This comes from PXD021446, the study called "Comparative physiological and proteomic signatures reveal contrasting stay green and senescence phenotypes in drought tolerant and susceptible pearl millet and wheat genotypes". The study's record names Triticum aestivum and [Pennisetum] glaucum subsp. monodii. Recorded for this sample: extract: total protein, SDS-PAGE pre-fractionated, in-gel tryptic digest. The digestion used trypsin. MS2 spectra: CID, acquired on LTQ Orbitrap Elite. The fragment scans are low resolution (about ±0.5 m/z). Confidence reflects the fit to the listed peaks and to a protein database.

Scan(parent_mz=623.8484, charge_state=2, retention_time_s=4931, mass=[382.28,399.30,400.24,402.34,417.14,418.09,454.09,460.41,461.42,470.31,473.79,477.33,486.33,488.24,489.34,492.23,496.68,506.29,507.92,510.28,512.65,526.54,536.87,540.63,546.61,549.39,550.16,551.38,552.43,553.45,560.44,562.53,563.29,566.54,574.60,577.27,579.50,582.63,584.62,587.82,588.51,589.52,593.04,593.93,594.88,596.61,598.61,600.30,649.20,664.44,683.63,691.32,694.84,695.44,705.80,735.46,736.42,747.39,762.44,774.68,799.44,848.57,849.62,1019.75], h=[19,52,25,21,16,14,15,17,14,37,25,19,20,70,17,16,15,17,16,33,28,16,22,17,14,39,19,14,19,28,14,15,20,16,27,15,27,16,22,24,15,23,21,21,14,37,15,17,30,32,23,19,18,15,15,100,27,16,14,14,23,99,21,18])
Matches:
  NLK[Carbamyl]IADFGVAR (good)
PTMs: carbamylation on K3
Chemical formula: C55H91N17O16
Theoretical neutral mass: 1245.6830 Da
Precursor mass error: -0.6 ppm
Share of listed intensity explained: 30%
Cleavages seen: 6 of 10
Order not shown by the fragments: N1-L2, G8-R11
Peak assignments: 402.34 y4 | 549.39 y5 +F | 664.44 y6 +D | 735.46 y7 +A | 848.57 y8 +I | 1019.75 y9 +K[Carbamyl] | 510.28 y9^2 | 399.30 b3 +NLK[Carbamyl] | 382.28 b3-17 | 736.42 y7 iso1 | 849.62 y8 iso1